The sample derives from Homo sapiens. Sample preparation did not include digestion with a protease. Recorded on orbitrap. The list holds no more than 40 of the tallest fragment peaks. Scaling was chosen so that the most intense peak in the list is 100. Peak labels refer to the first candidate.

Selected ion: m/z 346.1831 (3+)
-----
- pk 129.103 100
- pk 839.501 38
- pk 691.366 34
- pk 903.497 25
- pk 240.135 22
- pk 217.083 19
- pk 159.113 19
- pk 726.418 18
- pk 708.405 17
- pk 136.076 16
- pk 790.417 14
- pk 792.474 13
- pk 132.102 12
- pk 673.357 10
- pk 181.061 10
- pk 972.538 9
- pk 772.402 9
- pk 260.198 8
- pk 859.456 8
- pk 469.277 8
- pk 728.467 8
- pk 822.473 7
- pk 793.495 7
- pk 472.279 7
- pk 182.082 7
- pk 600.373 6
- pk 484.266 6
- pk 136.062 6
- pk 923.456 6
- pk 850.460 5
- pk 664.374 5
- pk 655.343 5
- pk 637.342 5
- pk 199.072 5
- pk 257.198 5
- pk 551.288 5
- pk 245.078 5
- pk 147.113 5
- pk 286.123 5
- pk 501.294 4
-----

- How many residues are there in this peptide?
  Its length is 8 residues.

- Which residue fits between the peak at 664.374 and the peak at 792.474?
  For a gap of 128.100, the match is lysine (K), with residue mass 128.095.

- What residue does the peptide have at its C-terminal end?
  L/I = leucine or isoleucine.

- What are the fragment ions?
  [(132.102, "y1+"), (260.198, "y2+"), (664.374, "y5+"), (792.474, "y6+"), (245.078, "b2+"), (472.279, "y4-CH4SO+"), (600.373, "y5-CH4SO+"), (728.467, "y6-CH4SO+"), (903.497, "y7-H2O+"), (217.083, "a2+")]

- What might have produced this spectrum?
  DEKKM[Oxidation]EKL (98%)

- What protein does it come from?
  Talin-1 (TLN1, Q9Y490), residues 154 to 161.